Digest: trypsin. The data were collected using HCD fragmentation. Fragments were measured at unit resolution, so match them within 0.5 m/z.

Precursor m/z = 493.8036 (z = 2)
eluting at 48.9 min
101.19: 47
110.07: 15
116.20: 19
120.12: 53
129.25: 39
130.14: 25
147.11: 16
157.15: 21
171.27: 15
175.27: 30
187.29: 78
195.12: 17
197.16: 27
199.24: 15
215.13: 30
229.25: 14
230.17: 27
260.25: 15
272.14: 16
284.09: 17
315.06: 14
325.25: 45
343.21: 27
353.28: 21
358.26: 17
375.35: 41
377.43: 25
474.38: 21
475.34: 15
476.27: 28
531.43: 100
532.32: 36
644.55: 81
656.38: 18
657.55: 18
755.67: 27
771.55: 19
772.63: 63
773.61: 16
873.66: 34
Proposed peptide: LTQLGVTVR
Confidence in the match: secure, 99%
Molecular formula: C43H79N13O13
Calculated mass: 985.5920 Da
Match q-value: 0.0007
Source protein: Uncharacterized protein (DR_1744, Q9RTL6)
Species: Deinococcus radiodurans
Residues the ladder does not order: T7-V8
Labelled peaks:
| m/z | ion |
|---|---|
| 531.43 | y5+ |
| 644.55 | y6+ |
| 187.29 | a2+ |
| 772.63 | y7+ |
| 325.25 | b3-H2O+ |
| 375.35 | y3+ |
| 532.32 | y5+ 13C |
| 873.66 | y8+ |
| 175.27 | y1+ |
| 215.13 | b2+ |
| 343.21 | b3+ |
| 197.16 | b2-H2O+ |
| 157.15 | y1-H2O+ |
| 474.38 | y4+ |
| 358.26 | y3-NH3+ |
| 773.61 | y7+ 13C |